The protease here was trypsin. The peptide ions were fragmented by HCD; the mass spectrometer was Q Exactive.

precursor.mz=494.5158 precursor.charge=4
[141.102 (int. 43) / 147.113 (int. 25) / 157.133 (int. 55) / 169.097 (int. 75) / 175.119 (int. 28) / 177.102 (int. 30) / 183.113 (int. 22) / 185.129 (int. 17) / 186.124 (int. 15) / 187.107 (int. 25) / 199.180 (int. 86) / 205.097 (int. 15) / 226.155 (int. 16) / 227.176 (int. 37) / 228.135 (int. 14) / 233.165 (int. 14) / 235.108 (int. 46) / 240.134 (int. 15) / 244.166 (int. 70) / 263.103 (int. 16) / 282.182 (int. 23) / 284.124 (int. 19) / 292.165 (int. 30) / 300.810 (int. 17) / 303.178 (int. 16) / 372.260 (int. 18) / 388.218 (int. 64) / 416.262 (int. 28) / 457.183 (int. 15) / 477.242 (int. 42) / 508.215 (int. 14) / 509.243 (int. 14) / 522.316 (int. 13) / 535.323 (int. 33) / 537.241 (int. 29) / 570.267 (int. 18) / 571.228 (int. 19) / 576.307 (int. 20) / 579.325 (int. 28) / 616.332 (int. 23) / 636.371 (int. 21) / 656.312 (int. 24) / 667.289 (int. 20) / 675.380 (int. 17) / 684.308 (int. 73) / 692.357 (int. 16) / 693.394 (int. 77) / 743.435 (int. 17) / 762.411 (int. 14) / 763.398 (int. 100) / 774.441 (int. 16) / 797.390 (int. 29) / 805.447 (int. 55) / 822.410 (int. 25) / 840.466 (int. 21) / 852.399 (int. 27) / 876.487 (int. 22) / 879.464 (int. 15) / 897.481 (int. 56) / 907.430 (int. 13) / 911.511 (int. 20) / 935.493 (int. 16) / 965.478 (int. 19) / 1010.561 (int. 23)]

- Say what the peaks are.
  [(147.113, "y1 +K"), (244.166, "y2 +P"), (372.260, "y3 +K"), (535.323, "y4 +Y"), (636.371, "y5 +T"), (693.394, "y6 +G"), (840.466, "y7 +F"), (897.481, "y8 +G"), (1010.561, "y9 +L"), (228.135, "b2 +LN"), (537.241, "b5 +DGH"), (684.308, "b6 +F"), (797.390, "b7 +I"), (965.478, "b9 +PA"), (226.155, "y2-H2O"), (675.380, "y6-H2O"), (879.464, "y8-H2O"), (667.289, "b6-NH3"), (509.243, "a5"), (656.312, "a6"), (282.182, "int. IPA"), (457.183, "int. DGHF")]

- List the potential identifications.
  1. LNDGHFIPALGFGTYKPK (0.99)
Likely co-fragmented peptide: DFDPAINEYIQR (3+), giving y1 175.119, b2 263.103, y2 303.178, y3 416.262, y4 579.325, y6 822.410, y7 935.493